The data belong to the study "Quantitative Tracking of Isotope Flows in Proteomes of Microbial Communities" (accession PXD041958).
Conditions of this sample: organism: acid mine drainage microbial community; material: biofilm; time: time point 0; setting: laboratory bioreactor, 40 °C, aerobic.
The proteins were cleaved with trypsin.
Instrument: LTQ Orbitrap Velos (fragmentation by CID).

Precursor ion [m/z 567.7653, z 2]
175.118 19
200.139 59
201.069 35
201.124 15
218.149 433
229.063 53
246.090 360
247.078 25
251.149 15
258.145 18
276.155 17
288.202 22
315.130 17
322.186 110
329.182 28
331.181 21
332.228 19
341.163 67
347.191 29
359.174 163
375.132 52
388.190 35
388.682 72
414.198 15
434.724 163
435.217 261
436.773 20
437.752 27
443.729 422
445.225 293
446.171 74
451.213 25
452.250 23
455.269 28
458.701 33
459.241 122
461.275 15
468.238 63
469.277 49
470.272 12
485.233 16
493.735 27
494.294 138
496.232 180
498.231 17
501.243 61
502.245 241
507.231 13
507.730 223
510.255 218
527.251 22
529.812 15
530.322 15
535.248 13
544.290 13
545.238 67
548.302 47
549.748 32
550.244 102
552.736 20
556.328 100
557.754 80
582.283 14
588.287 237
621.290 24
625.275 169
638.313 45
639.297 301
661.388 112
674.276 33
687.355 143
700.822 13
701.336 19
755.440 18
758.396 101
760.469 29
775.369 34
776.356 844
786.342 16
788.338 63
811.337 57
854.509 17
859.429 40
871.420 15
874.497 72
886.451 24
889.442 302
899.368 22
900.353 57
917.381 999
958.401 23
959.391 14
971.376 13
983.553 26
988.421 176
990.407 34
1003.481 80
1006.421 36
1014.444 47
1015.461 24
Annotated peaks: y(2) (218.149), y(3) (347.191), y(4) (510.255), y(5) (639.297), y(6) (776.356), y(6)(2+) (388.682), y(7) (889.442), y(7)(2+) (445.225), y(8) (1003.481), y(8)(2+) (502.245), b(2) (246.090), b(3) (359.174), b(4) (496.232), b(5) (625.275), b(6) (788.338), b(7) (917.381), b(8) (988.421), y(2)-H2O (200.139), y(2)-NH3 (201.124), y(3)-H2O (329.182), y(5)-H2O (621.290), y(8)-NH3(2+) (493.735), b(2)-NH3 (229.063), b(3)-H2O (341.163), b(7)-H2O (899.368), b(7)-NH3 (900.353), a(3) (331.181), a(4) (468.238), internal IH (251.149)
Possible sequences:
1. MNIHEYQ[+0.9840]AK [99%]
Monoisotopic mass: 1133.5175 Da
Error: -1.3 ppm
Intensity explained: 58%
Backbone bonds with an ion: 8 of 8
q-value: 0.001
Precursor neutral mass: 1133.516 Da